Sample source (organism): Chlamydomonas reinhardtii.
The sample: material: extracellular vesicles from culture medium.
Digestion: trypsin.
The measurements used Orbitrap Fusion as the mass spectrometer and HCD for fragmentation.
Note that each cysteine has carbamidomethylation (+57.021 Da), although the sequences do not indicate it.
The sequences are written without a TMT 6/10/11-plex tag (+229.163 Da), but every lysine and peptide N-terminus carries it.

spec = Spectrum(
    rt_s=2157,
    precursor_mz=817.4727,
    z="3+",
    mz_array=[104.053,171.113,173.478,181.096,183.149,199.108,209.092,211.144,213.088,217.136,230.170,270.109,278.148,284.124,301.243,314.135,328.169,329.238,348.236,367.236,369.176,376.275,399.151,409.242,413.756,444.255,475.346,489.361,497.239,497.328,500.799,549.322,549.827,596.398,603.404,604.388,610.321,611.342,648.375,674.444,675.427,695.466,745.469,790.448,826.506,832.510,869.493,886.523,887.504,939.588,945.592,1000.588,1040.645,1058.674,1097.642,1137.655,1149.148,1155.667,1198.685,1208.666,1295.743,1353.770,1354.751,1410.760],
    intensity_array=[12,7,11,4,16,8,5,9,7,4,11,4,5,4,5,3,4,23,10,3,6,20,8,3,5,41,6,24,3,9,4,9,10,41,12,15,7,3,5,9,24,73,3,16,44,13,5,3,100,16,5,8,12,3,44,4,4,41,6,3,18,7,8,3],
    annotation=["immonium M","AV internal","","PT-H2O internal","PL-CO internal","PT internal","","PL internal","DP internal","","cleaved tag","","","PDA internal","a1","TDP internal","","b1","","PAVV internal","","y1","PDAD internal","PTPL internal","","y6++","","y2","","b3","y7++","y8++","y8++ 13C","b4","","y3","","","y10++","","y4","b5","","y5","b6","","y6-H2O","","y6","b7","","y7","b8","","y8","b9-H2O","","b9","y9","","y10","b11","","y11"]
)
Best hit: VPAVVMLTDPTPLPDADLK
Confidence: near certain, 99%
Chemical formula: C106[13C]8H190N22[15N]2O32S
Monoisotopic mass: 2449.3908 Da
From protein: VWFA domain-containing protein (CHLRE_09g401900v5, A0A2K3DCR6)
Observed mass: 2449.396 Da